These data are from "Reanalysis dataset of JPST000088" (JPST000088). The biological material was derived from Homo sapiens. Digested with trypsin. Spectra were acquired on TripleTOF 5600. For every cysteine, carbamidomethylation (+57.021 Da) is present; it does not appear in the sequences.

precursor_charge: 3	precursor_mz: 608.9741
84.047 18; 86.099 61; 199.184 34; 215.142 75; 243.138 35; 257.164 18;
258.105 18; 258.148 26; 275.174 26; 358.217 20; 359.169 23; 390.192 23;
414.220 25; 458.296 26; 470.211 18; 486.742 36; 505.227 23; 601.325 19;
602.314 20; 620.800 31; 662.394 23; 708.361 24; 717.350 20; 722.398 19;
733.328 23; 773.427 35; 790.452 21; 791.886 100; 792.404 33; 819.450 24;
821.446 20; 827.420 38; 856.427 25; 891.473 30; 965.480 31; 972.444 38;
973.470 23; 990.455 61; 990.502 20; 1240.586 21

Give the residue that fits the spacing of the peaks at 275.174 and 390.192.
The spacing comes out at 115.018. That corresponds to aspartate (D), residue mass 115.027.

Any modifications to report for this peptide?
The answer is no.

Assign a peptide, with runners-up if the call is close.
LETQLHLEQDLDDQK - 99%

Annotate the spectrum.
791.886: y13^2 | 215.142: a2 | 86.099: imm. L/I | 990.455: y8 | 972.444: y8-18 | 243.138: b2 | 620.800: y10^2 | 275.174: y2 | 258.148: y2-17 | 856.427: y14^2 | 390.192: y3 | 505.227: y4 | 733.328: y6 | 1240.586: y10 | 722.398: b6 | 257.164: y2-18

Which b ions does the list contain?
b2 and b6.

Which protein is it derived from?
Dystonin (DST, Q03001), residues 3622 to 3636.

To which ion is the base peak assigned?
The signal at m/z 791.886 corresponds to y13^2, namely the last 13 residues (TQLHLEQDLDDQK), charge 2+.